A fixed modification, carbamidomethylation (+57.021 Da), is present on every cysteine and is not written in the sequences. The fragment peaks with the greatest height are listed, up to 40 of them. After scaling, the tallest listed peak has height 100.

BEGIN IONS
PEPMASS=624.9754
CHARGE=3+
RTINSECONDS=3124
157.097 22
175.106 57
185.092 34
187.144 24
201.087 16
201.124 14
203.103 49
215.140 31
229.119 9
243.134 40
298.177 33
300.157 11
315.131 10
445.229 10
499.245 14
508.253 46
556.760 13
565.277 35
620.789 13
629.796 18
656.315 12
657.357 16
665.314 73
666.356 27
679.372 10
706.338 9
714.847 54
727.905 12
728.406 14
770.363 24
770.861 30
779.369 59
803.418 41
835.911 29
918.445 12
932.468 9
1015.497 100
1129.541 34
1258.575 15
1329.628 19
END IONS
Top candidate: TTIEVAENPDHTYVQR
ID confidence: confident
Theoretical neutral mass: 1871.9014 Da
Mass error: +1.6 ppm
Matched intensity: 92%
Cleavages seen: 10 of 15
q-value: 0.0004
Observed mass: 1871.904 Da
Stretches of unproven order: T12-R16
Peaks accounted for: 666.356 (y5); 803.418 (y6); 918.445 (y7); 1015.497 (y8); 508.253 (y8^2); 1129.541 (y9); 565.277 (y9^2); 1258.575 (y10); 629.796 (y10^2); 1329.628 (y11); 665.314 (y11^2); 714.847 (y12^2); 779.369 (y13^2); 835.911 (y14^2); 203.103 (b2); 445.229 (b4); 499.245 (y8-H2O^2); 556.760 (y9-NH3^2); 620.789 (y10-H2O^2); 656.315 (y11-H2O^2); 706.338 (y12-NH3^2); 770.363 (y13-H2O^2); 770.861 (y13-NH3^2); 185.092 (b2-H2O); 298.177 (b3-H2O); 175.106 (a2); 187.144 (TI-CO internal); 201.087 (AE internal); 201.124 (EV-CO internal); 215.140 (TI internal); 229.119 (EV internal); 243.134 (IE internal); 300.157 (EVA internal); 315.131 (AEN internal)

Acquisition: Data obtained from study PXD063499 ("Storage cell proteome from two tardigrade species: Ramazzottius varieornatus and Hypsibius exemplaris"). The study covers Ramazzottius varieornatus and Hypsibius exemplaris. Protease for the digest: trypsin. Acquired on Orbitrap Exploris 480 with HCD.